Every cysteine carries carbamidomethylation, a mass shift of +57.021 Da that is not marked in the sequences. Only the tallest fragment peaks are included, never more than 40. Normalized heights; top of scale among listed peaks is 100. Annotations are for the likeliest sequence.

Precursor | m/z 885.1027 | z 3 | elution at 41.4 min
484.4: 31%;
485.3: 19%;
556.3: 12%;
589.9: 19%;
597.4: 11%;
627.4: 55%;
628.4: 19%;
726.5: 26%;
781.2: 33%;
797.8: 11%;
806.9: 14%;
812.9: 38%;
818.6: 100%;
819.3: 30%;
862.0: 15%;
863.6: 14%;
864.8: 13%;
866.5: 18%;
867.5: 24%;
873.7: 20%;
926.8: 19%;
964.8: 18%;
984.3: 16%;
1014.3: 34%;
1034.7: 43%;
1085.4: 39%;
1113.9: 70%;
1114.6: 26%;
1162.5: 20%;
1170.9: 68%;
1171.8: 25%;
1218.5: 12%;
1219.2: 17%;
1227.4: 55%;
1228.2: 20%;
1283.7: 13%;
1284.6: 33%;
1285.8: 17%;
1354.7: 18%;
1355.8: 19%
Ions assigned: y5 (556.3), y11(2+) (589.9), y6 (627.4), y6+i (628.4), y7 (726.5), y22(3+) (781.2), y15(2+) (797.8), y23(3+) (818.6), y16(2+) (862.0), y8 (863.6), y17(2+) (926.8), b18(2+) (964.8), y18(2+) (984.3), b19(2+) (1014.3), y19(2+) (1034.7), y20(2+) or b21(2+) (1085.4), y21(2+) (1113.9), y22(2+) (1170.9), y23(2+) (1227.4)
Best hit: TVLNGTTDEETAKDIAMHVAAVNPR - probable, 90%
Calculated monoisotopic mass: 2652.3177 Da; Share of listed intensity explained: 60%; Cleavages seen: 13 of 24; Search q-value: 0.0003; Protein: Elongation factor Ts (tsf, P80700); Location: 166-190; Protein's organism: Bacillus subtilis; Order not fixed by the main ion series: T1-V2, G5-T6, T11-D14, I15-M17, A21-R25

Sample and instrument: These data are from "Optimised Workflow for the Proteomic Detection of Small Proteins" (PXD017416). Sample species: Bacillus subtilis subsp. subtilis str. 168. The sample: strain: 168 trp+; material: cells (intracellular proteins); extract: Arg-C digest; method: LTQ Orbitrap Elite, CID. The method of fragmentation was CID. Fragment masses are of low resolution, good to about 0.5 m/z.